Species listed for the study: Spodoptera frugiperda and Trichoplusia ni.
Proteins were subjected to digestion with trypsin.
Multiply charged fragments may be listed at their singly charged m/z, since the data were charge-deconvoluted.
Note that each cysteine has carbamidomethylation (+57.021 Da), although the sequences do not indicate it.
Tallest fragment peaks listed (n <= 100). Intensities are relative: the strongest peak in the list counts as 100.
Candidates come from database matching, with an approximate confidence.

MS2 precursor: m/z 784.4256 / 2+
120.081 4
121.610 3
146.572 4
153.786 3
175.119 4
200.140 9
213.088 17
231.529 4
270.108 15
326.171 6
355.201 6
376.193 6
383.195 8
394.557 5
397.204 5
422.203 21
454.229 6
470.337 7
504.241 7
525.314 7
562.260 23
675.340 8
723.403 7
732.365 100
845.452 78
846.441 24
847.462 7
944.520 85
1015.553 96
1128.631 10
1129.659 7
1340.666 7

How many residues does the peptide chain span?
16 residues.

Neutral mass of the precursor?
(m/z − 1.00728) × 2 = 1566.837 Da.

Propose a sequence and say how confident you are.
GLGPDLAVIGLGENSR (99%)

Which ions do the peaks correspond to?
y1 175.119 | y3 376.193 | y5 562.260 | y6 675.340 | y7 732.365 | y8 845.452 | y9 944.520 | y10 1015.553 | y11 1128.631 | b8 723.403 | b5-H2O 422.203 | a3 200.140 | int(PD) 213.088 | int(GPD) 270.108 | int(PDL) 326.171 | int(LGPD) 383.195

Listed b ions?
b8.

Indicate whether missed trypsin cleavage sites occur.
Missed sites: 0.

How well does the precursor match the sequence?
0.0 ppm, based on a calculated m/z of 784.4256.

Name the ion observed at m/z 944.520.
Identity of m/z 944.520: y9 - the last 9 residues (VIGLGENSR), charge 1+.